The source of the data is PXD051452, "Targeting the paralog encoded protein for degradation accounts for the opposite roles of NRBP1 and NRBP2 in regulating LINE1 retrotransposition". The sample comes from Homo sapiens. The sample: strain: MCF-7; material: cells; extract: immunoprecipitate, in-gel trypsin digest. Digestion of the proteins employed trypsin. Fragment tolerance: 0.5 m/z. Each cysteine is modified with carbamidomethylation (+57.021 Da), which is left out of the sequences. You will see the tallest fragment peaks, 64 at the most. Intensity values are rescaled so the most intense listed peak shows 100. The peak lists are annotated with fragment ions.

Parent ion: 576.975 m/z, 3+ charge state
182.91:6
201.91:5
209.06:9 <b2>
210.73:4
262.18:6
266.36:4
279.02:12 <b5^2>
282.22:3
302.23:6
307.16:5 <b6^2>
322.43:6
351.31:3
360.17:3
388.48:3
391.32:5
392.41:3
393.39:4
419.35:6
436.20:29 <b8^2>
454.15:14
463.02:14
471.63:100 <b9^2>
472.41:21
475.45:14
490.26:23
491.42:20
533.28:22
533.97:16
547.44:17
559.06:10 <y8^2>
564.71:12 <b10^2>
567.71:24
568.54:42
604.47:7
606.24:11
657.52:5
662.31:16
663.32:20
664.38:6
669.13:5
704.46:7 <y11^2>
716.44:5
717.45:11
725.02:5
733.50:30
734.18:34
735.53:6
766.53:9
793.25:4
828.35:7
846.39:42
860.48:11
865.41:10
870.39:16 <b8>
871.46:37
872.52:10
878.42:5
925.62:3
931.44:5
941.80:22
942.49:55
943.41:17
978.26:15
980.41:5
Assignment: HALM[Oxidation]SGTRAWKWLR (prob. 30%) / other (prob. 70%)
Neutral mass: 1727.903 Da